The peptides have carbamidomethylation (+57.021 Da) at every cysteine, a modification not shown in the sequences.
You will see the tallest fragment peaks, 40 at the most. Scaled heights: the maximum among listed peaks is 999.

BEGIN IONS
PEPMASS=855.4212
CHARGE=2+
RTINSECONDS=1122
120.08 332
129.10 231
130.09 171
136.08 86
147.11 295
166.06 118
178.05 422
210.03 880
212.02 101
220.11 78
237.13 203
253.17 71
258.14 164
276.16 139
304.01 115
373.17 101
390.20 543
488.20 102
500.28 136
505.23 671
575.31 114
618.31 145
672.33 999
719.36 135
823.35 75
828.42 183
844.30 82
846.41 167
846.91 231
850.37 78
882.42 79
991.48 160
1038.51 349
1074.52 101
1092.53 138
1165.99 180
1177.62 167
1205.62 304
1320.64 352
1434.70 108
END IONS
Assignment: LRTEGDGVYTLN[+0.9840]NEK (confidence 99%)
Formula: C72H116N20O28
Calculated mass: 1708.8268 Da
Error: +0.6 ppm
Bonds covered: 9 of 14
Protein's organism: Homo sapiens
Measured neutral mass: 1708.828 Da
What each peak is: b6 = 672.33, y4 = 505.23, y3 = 390.20, b12 = 1320.64, y9 = 1038.51, b11 = 1205.62, y1 = 147.11, y1-H2O = 129.10, parent-NH3 2+ = 846.91, b8 = 828.42, y1-NH3 = 130.09, parent-H2O 2+ = 846.41, a11 = 1177.62, y2-H2O = 258.14, b9 = 991.48, y5 = 618.31, y2 = 276.16, b10 = 1092.53, b4 = 500.28, y6 = 719.36, b13 = 1434.70, y4-NH3 = 488.20, b10-H2O = 1074.52, y3-NH3 = 373.17, Y immonium = 136.08, y7 = 882.42, b2-NH3 = 253.17

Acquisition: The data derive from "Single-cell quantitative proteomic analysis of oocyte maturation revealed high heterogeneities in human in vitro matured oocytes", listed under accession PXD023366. Origin (species): Homo sapiens. Conditions of this sample: material: oocyte (single cell); time: metaphase II; treatment: in vitro maturation. Proteins were subjected to digestion with trypsin. The spectra come from Q Exactive HF, and fragmentation was by HCD.